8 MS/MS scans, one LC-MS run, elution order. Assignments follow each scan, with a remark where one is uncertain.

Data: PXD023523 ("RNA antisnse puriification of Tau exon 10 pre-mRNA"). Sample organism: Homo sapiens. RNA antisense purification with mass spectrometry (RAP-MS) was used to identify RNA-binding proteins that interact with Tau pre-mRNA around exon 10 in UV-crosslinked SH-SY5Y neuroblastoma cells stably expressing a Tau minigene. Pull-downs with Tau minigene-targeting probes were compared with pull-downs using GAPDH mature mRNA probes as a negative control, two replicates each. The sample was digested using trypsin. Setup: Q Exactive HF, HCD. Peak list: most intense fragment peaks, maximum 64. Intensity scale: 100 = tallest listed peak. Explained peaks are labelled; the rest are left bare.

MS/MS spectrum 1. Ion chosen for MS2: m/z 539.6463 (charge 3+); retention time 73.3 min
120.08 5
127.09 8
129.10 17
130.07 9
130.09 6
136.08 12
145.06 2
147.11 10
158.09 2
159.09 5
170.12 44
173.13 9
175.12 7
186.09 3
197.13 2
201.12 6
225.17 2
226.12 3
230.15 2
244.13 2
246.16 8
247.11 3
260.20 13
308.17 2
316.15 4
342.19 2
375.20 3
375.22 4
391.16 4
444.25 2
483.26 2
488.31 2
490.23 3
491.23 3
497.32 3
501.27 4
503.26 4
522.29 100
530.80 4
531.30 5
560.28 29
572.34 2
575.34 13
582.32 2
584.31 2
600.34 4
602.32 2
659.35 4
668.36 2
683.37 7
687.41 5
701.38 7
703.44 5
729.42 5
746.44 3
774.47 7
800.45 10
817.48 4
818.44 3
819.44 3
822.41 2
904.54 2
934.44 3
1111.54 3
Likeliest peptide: unidentified

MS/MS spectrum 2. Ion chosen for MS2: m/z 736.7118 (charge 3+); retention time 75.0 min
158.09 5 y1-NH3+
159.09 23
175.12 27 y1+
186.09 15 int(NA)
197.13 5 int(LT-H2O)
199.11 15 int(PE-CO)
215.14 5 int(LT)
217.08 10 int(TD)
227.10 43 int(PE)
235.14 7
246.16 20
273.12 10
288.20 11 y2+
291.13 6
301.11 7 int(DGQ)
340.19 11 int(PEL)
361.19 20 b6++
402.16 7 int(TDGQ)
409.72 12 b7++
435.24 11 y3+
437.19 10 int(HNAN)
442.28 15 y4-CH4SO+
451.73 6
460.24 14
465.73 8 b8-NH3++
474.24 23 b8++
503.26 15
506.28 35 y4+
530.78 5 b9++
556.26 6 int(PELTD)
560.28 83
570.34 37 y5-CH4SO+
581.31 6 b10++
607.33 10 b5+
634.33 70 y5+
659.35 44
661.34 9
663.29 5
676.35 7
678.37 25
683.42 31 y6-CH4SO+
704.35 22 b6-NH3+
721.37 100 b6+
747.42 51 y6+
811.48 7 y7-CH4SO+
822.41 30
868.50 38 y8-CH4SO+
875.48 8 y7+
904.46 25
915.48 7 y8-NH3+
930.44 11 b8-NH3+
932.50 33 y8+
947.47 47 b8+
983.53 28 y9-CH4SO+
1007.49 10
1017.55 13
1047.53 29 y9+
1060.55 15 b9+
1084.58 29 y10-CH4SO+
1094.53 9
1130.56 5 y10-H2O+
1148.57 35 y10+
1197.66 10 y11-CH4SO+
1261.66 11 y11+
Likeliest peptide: K(carb)IHNANPELTDGQIQAM(ox)LR - 0.55 / (carb)-KIHNANPELTDGQIQAM(ox)LR - 0.30
The doubt is over which residue is modified.

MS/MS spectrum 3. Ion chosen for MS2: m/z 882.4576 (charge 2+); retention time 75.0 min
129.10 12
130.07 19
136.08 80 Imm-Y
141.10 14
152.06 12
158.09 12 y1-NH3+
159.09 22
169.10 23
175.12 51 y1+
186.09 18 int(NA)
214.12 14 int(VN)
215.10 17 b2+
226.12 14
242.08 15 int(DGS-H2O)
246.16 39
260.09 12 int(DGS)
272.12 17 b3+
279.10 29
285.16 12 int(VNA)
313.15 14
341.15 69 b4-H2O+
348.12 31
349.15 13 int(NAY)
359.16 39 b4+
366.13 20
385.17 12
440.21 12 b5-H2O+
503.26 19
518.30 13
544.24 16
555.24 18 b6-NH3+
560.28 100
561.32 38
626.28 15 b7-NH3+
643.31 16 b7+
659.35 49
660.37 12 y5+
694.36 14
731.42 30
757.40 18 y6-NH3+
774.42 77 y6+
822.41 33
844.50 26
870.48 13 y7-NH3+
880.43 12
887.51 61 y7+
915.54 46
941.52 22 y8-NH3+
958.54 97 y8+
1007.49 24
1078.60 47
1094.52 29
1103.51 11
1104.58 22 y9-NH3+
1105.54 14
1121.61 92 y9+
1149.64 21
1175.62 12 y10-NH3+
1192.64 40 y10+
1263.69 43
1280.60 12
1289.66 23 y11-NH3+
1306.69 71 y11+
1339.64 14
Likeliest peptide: VDGSVNAYAINVSQK(carb)R - 0.85

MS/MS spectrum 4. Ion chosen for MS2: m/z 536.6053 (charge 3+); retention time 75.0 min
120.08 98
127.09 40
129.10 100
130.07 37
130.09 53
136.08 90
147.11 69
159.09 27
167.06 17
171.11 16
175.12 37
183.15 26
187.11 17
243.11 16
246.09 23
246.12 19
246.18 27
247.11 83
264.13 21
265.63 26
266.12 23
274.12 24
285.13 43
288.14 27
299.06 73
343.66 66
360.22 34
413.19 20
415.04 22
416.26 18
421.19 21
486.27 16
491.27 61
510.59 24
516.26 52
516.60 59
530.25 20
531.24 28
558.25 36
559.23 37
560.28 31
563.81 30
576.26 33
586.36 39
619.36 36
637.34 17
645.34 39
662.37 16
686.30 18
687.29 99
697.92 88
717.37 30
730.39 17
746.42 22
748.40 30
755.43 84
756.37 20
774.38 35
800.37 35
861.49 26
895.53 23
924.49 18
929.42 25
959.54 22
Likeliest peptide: none found

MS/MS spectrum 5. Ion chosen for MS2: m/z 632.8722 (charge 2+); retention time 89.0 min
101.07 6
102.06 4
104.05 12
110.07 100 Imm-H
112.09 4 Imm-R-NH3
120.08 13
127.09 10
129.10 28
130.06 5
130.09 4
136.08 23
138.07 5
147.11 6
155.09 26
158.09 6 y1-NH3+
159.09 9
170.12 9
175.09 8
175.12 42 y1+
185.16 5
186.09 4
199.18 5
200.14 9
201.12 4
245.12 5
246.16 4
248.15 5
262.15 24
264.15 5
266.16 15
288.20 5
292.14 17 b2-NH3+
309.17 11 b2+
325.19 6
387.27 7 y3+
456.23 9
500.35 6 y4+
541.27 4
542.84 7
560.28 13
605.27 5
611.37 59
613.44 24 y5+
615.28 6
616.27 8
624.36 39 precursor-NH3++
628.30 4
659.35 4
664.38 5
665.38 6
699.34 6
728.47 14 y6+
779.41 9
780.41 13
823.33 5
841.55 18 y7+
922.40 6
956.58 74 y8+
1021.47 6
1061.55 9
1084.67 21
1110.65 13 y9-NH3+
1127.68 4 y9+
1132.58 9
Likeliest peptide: HK(carb)DIDILIVR - 0.60 / (carb)-HKDIDILIVR - 0.30
The doubt is over which residue is modified.

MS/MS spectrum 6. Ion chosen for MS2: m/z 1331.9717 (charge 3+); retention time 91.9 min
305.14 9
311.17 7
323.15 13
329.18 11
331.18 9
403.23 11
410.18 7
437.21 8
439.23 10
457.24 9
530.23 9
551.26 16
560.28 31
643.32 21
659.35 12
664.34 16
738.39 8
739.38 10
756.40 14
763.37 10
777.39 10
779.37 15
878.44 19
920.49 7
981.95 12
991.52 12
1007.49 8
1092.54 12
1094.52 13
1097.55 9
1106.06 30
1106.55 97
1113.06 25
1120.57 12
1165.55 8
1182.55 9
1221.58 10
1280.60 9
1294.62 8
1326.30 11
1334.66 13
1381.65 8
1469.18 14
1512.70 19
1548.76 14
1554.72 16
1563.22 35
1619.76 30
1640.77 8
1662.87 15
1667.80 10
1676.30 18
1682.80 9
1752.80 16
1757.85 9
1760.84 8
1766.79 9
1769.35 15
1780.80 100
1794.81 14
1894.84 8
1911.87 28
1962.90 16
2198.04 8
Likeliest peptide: no reliable match

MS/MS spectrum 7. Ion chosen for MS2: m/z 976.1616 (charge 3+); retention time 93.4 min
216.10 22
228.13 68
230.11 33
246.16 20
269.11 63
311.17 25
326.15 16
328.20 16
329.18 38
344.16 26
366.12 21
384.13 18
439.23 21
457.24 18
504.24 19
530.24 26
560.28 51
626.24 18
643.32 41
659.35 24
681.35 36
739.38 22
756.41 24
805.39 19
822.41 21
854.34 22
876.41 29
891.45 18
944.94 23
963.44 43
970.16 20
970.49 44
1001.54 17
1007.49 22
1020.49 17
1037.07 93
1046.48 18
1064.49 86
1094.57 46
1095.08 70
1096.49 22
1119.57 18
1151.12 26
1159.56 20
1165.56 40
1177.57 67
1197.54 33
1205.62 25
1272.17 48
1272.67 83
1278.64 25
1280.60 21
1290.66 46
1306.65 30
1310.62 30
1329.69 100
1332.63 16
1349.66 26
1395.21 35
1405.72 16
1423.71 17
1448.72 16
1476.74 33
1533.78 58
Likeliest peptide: no peptide assigned

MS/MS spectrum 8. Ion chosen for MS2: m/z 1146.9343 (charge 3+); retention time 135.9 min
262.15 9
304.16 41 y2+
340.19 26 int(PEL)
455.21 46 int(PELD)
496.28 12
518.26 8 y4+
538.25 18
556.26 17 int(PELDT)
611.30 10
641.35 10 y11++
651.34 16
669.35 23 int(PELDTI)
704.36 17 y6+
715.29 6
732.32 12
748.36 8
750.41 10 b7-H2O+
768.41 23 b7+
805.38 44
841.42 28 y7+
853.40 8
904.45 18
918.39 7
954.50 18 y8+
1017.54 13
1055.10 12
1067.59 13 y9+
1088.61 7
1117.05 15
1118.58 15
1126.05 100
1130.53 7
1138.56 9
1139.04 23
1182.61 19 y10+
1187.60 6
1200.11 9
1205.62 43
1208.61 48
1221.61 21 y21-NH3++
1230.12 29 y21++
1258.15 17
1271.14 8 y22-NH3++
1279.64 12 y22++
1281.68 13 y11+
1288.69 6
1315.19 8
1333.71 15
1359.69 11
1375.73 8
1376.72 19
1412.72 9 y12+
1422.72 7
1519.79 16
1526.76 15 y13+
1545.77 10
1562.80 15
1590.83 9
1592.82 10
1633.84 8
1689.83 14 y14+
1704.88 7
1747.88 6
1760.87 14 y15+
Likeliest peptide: LVPELDTIVPLESTK(carb)AYNMVDIIHSVVDER - 0.70